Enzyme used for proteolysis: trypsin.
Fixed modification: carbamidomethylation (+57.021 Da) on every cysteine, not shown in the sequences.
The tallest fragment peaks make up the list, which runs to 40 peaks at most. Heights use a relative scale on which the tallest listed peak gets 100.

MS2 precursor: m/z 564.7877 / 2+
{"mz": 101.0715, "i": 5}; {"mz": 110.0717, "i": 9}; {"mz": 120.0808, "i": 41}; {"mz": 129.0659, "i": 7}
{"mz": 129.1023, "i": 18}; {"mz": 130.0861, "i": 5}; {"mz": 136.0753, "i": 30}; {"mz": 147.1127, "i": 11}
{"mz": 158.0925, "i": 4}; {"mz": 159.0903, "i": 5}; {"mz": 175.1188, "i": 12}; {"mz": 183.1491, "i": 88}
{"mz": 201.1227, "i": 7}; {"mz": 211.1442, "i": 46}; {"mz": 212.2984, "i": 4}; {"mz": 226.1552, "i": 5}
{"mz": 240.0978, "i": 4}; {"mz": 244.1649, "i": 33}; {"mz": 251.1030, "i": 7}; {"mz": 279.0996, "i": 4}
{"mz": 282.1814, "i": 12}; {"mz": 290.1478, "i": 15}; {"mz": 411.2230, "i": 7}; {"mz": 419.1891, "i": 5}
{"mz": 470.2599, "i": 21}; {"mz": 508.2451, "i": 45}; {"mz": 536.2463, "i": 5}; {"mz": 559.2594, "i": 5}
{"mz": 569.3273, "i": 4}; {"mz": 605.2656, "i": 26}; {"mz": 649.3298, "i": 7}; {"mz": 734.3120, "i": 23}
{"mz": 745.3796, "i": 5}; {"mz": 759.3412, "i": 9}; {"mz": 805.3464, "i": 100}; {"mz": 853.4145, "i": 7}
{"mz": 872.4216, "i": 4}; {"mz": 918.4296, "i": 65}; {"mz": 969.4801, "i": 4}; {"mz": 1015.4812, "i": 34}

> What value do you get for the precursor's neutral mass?
Neutral mass = 2 × (m/z − 1.00728) = 1127.561 Da.

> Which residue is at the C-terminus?
That is arginine (R).

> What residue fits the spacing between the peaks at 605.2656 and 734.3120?
The gap is 129.0464, which matches glutamate (E), residue mass 129.0426.

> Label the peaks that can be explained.
* 175.1188 = y1
* 290.1478 = y2
* 419.1891 = y3
* 605.2656 = y4
* 734.3120 = y5
* 805.3464 = y6
* 918.4296 = y7
* 1015.4812 = y8
* 508.2451 = y8(2+)
* 211.1442 = b2
* 158.0925 = y1-17
* 183.1491 = a2
* 282.1814 = internal-PLA
* 411.2230 = internal-PLAE
* 159.0903 = imm W

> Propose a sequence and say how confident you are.
IPLAEWES(+27.99)R
Probability correct: 90%
Alternatives: none

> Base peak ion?
The identity of the m/z 805.3464 peak is y6: the last 6 residues (AEWESR), charge 1+.

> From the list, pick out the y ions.
y1, y2, y3, y4, y5, y6, y7 and y8.

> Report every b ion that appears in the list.
b2.

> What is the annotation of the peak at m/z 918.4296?
m/z 918.4296 is identified as y7, representing the last 7 residues (LAEWESR), charge 1+.